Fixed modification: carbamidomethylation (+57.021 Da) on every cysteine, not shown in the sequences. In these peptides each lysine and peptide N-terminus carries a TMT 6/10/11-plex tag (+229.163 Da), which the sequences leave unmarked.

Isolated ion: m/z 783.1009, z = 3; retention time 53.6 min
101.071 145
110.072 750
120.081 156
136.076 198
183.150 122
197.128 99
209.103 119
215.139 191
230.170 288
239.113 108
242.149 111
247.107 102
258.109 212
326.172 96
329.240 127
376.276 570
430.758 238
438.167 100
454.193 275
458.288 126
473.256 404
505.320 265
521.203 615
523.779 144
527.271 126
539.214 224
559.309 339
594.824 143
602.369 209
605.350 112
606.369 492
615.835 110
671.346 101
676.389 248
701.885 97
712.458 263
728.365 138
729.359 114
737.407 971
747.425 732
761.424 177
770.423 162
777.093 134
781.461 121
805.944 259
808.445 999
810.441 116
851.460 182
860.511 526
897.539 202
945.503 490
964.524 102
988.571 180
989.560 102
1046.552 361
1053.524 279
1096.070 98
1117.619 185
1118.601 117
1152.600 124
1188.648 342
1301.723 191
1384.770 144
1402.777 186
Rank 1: VEFAALQEALTHAMTEK [99%]
Mods: only the fixed ones
Formula: C99[13C]8H173N23[15N]2O31S
Share of listed intensity explained: 68%
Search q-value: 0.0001
Protein match: Nuclear mitotic apparatus protein 1 (Numa1, F1LW91)
Residues: 1030-1046
Taxon: Rattus norvegicus
Matched peaks: 376.276 -> y1 | 505.320 -> y2 | 606.369 -> y3 | 737.407 -> y4 | 808.445 -> y5 | 945.503 -> y6 | 473.256 -> y6^2 | 1046.552 -> y7 | 523.779 -> y7^2 | 615.835 -> y9^2 | 329.240 -> b1 | 605.350 -> b3 | 676.389 -> b4 | 747.425 -> b5 | 860.511 -> b6 | 988.571 -> b7 | 1117.619 -> b8 | 1188.648 -> b9 | 1301.723 -> b10 | 1402.777 -> b11 | 770.423 -> b12^2 | 805.944 -> b13^2 | 1384.770 -> b11-H2O | 761.424 -> b12-H2O^2 | 777.093 -> parent-H2O^3 | 197.128 -> internal LT-H2O | 209.103 -> internal HA | 215.139 -> internal LT | 239.113 -> internal TH | 242.149 -> internal LQ | 258.109 -> internal QE | 101.071 -> imm(Q) | 110.072 -> imm(H) | 120.081 -> imm(F) | 230.170 -> tag ion

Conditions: Sample source (organism): Rattus norvegicus. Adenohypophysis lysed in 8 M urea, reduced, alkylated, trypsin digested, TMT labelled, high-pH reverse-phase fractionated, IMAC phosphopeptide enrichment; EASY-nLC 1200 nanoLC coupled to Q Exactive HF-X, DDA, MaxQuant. The enzyme used for digestion was trypsin. Fragmentation by HCD.